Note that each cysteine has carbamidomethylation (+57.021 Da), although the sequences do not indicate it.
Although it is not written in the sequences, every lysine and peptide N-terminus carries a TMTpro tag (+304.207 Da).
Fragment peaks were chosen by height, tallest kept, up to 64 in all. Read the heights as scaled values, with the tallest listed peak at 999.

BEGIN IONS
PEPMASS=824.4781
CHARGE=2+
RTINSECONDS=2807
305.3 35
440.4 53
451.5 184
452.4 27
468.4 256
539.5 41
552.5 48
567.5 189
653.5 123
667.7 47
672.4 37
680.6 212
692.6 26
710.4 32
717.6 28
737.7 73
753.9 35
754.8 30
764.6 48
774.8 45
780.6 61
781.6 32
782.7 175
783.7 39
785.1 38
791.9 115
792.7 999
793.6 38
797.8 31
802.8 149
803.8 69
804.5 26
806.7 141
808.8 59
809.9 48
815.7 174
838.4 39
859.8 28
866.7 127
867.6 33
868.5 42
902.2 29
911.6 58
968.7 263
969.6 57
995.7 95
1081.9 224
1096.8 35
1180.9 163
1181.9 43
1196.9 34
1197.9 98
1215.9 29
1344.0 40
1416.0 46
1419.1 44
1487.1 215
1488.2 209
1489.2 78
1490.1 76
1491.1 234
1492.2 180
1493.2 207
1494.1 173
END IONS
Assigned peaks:
m/z 451.5: y1 +K
m/z 552.5: y2 +T
m/z 653.5: y3 +T
m/z 782.7: y4 +E
m/z 911.6: y5 +E
m/z 968.7: y6 +G
m/z 1081.9: y7 +L
m/z 1180.9: y8 +V
m/z 468.4: b1 +Y
m/z 567.5: b2 +V
m/z 680.6: b3 +L
m/z 737.7: b4 +G
m/z 866.7: b5 +E
m/z 995.7: b6 +E
m/z 1096.8: b7 +T
m/z 1197.9: b8 +T
m/z 764.6: y4-H2O
m/z 440.4: a1
m/z 539.5: a2
m/z 815.7: precursor-H2O++
m/z 452.4: y1 iso1
m/z 783.7: y4 iso1
m/z 867.6: b5 iso1
m/z 969.6: y6 iso1
m/z 1181.9: y8 iso1
Best hit: YVLGEETTK
Assignment confidence: 0.99
PTMs: only the fixed ones; Mass error: +2.4 ppm; Intensity explained: 43%; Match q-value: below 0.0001; Protein match: Putative RNA polymerase II subunit B1 CTD phosphatase RPAP2 (RPAP2, Q8IXW5); Position in protein: 471-479; Taxon: Homo sapiens; Observed mass: 1646.942 Da; Stretches of unproven order: none

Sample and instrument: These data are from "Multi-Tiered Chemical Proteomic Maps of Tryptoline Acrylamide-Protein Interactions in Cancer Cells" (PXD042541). The sample was prepared from Homo sapiens. enzyme=trypsin. The experiment used CID for fragmentation. MS2 resolution: low (0.5 m/z tolerance).